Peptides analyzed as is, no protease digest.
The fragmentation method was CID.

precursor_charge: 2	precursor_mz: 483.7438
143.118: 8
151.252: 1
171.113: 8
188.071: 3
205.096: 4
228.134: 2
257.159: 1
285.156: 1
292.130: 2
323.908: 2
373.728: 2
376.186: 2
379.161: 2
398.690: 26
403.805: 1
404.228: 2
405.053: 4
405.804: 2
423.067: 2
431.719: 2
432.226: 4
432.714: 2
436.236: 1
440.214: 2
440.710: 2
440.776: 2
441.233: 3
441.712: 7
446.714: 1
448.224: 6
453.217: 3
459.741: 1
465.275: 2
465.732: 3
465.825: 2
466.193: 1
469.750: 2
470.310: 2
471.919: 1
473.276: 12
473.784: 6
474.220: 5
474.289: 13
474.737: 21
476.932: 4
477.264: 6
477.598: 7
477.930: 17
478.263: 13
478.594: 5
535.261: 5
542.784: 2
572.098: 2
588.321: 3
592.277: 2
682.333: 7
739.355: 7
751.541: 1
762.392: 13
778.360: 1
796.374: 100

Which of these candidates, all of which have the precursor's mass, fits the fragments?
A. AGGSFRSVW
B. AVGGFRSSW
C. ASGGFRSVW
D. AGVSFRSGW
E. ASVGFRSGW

Option B, AVGGFRSSW. Totals of matched b and y ions: 3 for A, 15 for B, 3 for C, 5 for D and 3 for E.

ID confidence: 0.99
Matched peaks:
y1 +W	205.10
y2 +S	292.13
y3 +S	379.16
y4 +R	535.26
y5 +F	682.33
y6 +G	739.36
y7 +G	796.37
y7++	398.69
y8++ +V	448.22
b2 +AV	171.11
b3 +G	228.13
b4 +G	285.16
b5 +F	432.23
b6 +R	588.32
b8 +SS	762.39
y7-H2O	778.36
a2	143.12
a4	257.16
a5	404.23
precursor-H2O++	474.74